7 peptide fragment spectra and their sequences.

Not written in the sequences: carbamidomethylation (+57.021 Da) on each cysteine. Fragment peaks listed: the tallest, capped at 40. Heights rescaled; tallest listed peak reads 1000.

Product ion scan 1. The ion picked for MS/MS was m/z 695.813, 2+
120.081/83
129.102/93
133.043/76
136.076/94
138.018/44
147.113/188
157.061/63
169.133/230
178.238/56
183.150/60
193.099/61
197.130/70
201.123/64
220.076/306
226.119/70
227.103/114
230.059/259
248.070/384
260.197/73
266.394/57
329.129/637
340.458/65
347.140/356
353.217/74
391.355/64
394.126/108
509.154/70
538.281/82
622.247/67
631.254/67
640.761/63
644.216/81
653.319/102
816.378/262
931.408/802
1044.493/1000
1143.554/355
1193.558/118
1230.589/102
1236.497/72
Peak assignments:
129.102,y1-H2O
133.043,a1
136.076,Y immonium
147.113,y1
220.076,a2
230.059,b2-H2O
248.070,b2
260.197,y2
329.129,b3-H2O
347.140,b3
394.126,internal-DYD
509.154,internal-DYDD
538.281,y4
653.319,y5
816.378,y6
931.408,y7
1044.493,y8
1143.554,y9
1230.589,y10
Putative IDs: {"CSVLDYDDYLK": "very high, 99%"}
Bonds covered: 9 of 10

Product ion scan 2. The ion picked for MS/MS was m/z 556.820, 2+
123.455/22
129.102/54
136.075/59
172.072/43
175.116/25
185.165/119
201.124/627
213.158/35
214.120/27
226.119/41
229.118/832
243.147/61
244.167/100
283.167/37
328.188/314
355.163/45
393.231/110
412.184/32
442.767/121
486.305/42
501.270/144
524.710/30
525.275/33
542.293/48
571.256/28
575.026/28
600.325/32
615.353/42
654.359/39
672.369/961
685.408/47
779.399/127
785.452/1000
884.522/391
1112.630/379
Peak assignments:
129.102,y1-H2O
185.165,internal-LV-CO
201.124,a2
213.158,internal-LV
229.118,b2
243.147,internal-NK
244.167,y2
328.188,b3
393.231,y7++
442.767,y8++
486.305,y4
615.353,y5
654.359,y6-H2O
672.369,y6
785.452,y7
884.522,y8
1112.630,precursor
Putative IDs: {"DLVIGENKPK": "very high, 99%"}
Bonds covered: 6 of 9

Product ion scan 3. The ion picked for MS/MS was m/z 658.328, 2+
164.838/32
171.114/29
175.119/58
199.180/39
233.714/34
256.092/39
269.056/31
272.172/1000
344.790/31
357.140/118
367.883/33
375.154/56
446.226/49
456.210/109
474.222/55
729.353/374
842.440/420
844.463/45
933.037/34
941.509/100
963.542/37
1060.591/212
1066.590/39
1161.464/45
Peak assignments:
171.114,internal-LG
175.119,y1
256.092,b3-H2O
272.172,y2
357.140,b4-H2O
375.154,b4
446.226,a5
456.210,b5-H2O
474.222,b5
729.353,y7
842.440,y8
941.509,y9
Putative IDs: {"ASDTVLGEVGDPR": "high, 90%"}
Bonds covered: 5 of 12

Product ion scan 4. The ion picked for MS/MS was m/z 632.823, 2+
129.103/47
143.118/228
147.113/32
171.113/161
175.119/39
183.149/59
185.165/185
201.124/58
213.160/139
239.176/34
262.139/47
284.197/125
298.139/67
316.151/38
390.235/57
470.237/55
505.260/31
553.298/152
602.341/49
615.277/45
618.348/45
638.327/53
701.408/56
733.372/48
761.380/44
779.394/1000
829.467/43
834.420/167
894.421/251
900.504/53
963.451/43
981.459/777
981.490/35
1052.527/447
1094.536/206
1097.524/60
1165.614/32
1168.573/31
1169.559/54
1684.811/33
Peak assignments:
129.103,y1-H2O
143.118,a2
147.113,y1
171.113,b2
201.124,internal-LS
284.197,b3
298.139,internal-LSD-H2O
316.151,internal-LSD
390.235,y4
553.298,y5
761.380,y7-H2O
779.394,y7
894.421,y8
963.451,y9-H2O
981.459,y9
1094.536,y10
Putative IDs: {"GLLSDPEYGSVK": "very high, 99%"}
Bonds covered: 7 of 11

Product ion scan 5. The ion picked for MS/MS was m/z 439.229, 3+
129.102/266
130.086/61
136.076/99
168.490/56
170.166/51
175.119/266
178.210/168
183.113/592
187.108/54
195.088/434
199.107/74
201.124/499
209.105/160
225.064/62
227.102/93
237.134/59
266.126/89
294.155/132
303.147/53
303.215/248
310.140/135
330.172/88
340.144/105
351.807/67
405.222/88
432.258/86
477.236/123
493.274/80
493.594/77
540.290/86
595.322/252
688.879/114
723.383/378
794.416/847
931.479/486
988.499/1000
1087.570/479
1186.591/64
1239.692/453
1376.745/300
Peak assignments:
136.076,Y immonium
175.119,y1
195.088,internal-GH
201.124,a2
209.105,internal-HA
266.126,internal-GHA
294.155,internal-VGH
303.215,y2
330.172,y8+++
432.258,y3
595.322,y4
723.383,y5
794.416,y6
931.479,y7
988.499,y8
1087.570,y9
Putative IDs: {"EVVGHAQYEKR": "very high, 99%"}
Bonds covered: 9 of 10

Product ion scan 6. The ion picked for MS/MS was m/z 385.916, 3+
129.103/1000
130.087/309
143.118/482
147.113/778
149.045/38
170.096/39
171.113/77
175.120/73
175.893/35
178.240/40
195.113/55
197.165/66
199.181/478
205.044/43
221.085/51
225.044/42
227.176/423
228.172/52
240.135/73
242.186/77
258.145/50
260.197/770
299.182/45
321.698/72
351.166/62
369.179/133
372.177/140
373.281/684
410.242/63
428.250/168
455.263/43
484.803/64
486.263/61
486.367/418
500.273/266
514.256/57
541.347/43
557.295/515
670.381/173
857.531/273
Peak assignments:
129.103,y1-H2O
130.087,y1-NH3
143.118,a2
147.113,y1
171.113,b2
199.181,internal-LL-CO
227.176,internal-LL
228.172,internal-VK
240.135,internal-KE-H2O
242.186,y2-H2O
258.145,internal-KE
260.197,y2
372.177,internal-EEL
373.281,y3
410.242,b4-H2O
428.250,b4
484.803,y8-NH3++
486.367,y4
500.273,internal-KEEL
557.295,b5
670.381,b6
857.531,y7
Putative IDs: {"AVKEELLLLK": "very high, 99%"}
Bonds covered: 8 of 9

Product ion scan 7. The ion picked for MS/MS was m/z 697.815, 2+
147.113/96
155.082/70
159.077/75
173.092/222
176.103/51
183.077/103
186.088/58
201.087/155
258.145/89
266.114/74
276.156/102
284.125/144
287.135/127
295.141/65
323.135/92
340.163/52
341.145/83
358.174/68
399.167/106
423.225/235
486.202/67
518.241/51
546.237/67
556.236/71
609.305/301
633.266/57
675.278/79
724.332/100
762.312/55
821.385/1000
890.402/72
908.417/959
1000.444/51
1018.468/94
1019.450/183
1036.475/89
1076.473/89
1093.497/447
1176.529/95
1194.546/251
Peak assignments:
147.113,y1
159.077,internal-TG
173.092,a2
183.077,b2-H2O
186.088,internal-GQ
201.087,b2
258.145,y2-H2O
276.156,y2
284.125,b3-H2O
287.135,internal-TGQ
341.145,b4-H2O
358.174,internal-ATGQ
399.167,internal-PDW
423.225,y3
486.202,internal-SPDW
546.237,internal-PDWF
556.236,b6-H2O
609.305,y4
675.278,internal-PDWFE
724.332,y5
821.385,y6
890.402,y7-H2O
908.417,y7
1018.468,y8-H2O
1019.450,y8-NH3
1036.475,y8
1076.473,y9-NH3
1093.497,y9
1176.529,y10-H2O
1194.546,y10
Putative IDs: {"EATGQSPDWFEK": "very high, 99%"}
Bonds covered: 10 of 11

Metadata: The study's record names Spodoptera frugiperda and Trichoplusia ni. Proteins were digested with trypsin. The software merged each recognised isotope cluster into one peak at charge 1.